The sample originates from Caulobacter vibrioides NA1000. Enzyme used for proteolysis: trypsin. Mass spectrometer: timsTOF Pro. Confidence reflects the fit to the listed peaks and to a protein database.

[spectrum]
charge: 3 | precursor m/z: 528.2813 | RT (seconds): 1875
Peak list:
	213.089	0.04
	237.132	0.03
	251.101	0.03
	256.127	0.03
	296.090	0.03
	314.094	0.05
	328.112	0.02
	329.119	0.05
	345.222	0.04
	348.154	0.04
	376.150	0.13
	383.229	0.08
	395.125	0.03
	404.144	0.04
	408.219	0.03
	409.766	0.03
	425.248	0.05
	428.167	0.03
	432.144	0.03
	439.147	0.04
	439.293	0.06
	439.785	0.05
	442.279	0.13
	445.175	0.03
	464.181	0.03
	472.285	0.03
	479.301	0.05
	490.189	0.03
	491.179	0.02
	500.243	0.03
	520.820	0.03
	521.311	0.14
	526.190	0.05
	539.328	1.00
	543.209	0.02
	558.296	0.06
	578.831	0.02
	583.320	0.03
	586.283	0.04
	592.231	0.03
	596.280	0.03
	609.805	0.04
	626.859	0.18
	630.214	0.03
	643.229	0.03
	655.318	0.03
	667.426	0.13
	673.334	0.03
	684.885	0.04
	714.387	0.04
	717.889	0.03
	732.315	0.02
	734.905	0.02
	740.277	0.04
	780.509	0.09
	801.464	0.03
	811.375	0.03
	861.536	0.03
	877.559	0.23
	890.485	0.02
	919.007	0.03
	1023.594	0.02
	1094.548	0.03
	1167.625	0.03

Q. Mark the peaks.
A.
| m/z | ion |
|---|---|
| 539.33 | y5 |
| 877.56 | y8 |
| 626.86 | y11++ |
| 376.15 | int PDY |
| 442.28 | y4 |
| 667.43 | y6 |
| 780.51 | y7 |
| 439.29 | y8++ |
| 314.09 | b3-NH3 |
| 425.25 | y4-NH3 |
| 345.22 | y3 |
| 213.09 | int DP |
| 714.39 | int PDYPLK |
| 520.82 | y9++ |
| 543.21 | b5 |
| 734.91 | y13++ |
| 1023.59 | y9-NH3 |
| 491.18 | int DPDY |

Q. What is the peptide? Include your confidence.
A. NTDPDYPLKPPIGR
Confidence: high

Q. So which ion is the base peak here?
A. The peak at m/z 539.328 is the ion y5, which here means the last 5 residues (PPIGR), charge 1+.

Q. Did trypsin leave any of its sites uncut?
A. None present.